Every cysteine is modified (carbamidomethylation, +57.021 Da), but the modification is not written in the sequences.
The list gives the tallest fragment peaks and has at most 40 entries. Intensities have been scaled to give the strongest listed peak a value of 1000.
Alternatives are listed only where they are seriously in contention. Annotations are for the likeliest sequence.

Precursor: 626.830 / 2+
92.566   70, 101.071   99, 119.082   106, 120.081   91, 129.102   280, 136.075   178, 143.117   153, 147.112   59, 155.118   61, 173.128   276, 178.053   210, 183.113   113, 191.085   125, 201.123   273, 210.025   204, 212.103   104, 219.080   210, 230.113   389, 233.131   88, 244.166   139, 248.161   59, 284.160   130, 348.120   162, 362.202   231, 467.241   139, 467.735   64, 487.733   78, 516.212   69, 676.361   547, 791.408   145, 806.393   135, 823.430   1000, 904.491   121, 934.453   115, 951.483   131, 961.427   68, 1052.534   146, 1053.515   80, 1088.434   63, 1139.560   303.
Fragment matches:
147.112  y1
248.161  y2
362.202  y3
676.361  y6
823.430  y7
951.483  y8
1052.534  y9
1139.560  y10
201.123  b2
129.102  y1-H2O
806.393  y7-NH3
934.453  y8-NH3
467.241  y8-H2O(2+)
467.735  y8-NH3(2+)
183.113  b2-H2O
284.160  b3-H2O
173.128  a2
212.103  internal TQ-H2O
230.113  internal TQ
101.071  immonium Q
120.081  immonium F
Matches:
#1 ISTQFSNLNTK (99%)
Mods: none | Formula: C54H89N15O19 | Theoretical neutral mass: 1251.6459 Da | Matched intensity: 67% | Bond coverage: 8 of 10 | Measured neutral mass: 1251.645 Da

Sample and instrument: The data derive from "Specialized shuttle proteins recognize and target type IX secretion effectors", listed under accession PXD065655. Sample organism: Flavobacterium johnsoniae. Experimental condition: strain: CJ1827 (streptomycin-resistant derivative of ATCC 17061); material: cell lysate; medium: Casitone Yeast Extract (CYE); extract: anti-GFP co-immunoprecipitation after DSSO cross-linking. Proteins were subjected to digestion with trypsin. Mass spectrometer: Q Exactive Plus. Processing: isotope clusters collapsed and converted to charge 1; other peaks left as measured.